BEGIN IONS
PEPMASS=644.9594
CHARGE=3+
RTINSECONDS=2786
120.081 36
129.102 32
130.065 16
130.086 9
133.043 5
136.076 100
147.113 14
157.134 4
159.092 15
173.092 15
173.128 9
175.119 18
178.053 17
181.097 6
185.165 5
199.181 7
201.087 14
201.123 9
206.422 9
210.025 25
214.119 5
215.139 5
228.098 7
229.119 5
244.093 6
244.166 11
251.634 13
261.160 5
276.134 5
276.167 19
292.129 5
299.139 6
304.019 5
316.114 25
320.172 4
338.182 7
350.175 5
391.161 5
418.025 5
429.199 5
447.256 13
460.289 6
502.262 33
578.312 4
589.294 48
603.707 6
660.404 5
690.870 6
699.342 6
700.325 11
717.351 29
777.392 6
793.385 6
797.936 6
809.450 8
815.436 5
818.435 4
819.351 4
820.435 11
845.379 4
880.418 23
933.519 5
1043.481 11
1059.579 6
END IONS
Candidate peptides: {"AEDLFQDAYYQSPETR": "99%"}
Mods: none | Precursor mass error: +1.4 ppm | Backbone bonds with an ion: 11 of 15 | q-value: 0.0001 | From protein: Probable bifunctional dTTP/UTP pyrophosphatase/methyltransferase protein (ASMTL, O95671) | Protein's organism: Homo sapiens | Order not shown by the fragments: A1-E2, F5-D7, P13-E14
Explained peaks: 120.08 is F immonium, 136.08 is Y immonium, 173.09 is a2, 175.12 is y1, 201.09 is b2, 201.12 is internal-DL-CO, 229.12 is internal-DL, 244.09 is internal-QD, 251.63 is y4²⁺, 261.16 is internal-LF, 276.13 is internal-FQ, 276.17 is y2, 292.13 is internal-YQ, 316.11 is b3, 350.18 is y6-H2O²⁺, 391.16 is internal-FQD, 429.20 is b4, 502.26 is y4, 589.29 is y5, 699.34 is y6-H2O, 700.33 is y6-NH3, 717.35 is y6, 819.35 is b7, 880.42 is y7, 1043.48 is y8

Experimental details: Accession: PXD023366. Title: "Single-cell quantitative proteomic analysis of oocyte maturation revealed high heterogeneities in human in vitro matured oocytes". Organism(s): Homo sapiens. Experimental condition: material: oocyte (single cell); time: germinal vesicle stage; treatment: none (immature). The sample was digested using trypsin. For these measurements the instrument was Q Exactive HF and fragmentation was done by HCD.